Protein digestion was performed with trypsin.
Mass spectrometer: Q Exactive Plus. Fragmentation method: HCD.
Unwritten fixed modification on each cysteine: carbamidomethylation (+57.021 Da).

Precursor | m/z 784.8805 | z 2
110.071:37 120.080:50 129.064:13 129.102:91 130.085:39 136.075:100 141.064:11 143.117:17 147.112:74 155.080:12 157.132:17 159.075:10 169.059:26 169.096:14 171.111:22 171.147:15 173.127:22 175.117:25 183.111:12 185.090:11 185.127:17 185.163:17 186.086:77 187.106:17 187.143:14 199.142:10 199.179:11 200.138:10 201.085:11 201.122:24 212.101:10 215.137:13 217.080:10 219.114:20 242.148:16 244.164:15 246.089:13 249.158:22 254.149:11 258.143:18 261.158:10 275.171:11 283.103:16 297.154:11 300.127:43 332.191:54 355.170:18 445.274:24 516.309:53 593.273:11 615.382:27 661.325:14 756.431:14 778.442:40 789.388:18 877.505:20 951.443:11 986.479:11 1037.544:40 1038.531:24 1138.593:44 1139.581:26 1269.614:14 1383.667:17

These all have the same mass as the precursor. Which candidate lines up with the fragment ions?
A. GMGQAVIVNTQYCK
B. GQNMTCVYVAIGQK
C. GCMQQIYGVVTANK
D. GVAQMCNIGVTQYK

Answer: B, GQNMTCVYVAIGQK. The b and y ions that match come to 2 for A, 14 for B, 3 for C and 1 for D.

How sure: confident, 99%
Fragment ions: 129.102 y1-H2O, 130.085 y1-NH3, 136.075 imm. Y, 143.117 internal-VA-CO, 147.112 y1, 157.132 internal-AI-CO, 169.059 b2-NH3, 171.111 internal-VA, 185.127 internal-AI, 186.086 b2, 242.148 internal-AIG, 246.089 internal-NM, 258.143 y2-NH3, 275.171 y2, 283.103 b3-NH3, 300.127 b3, 332.191 y3, 445.274 y4, 516.309 y5, 615.382 y6, 778.442 y7, 877.505 y8, 1037.544 y9, 1138.593 y10, 1269.614 y11, 1383.667 y12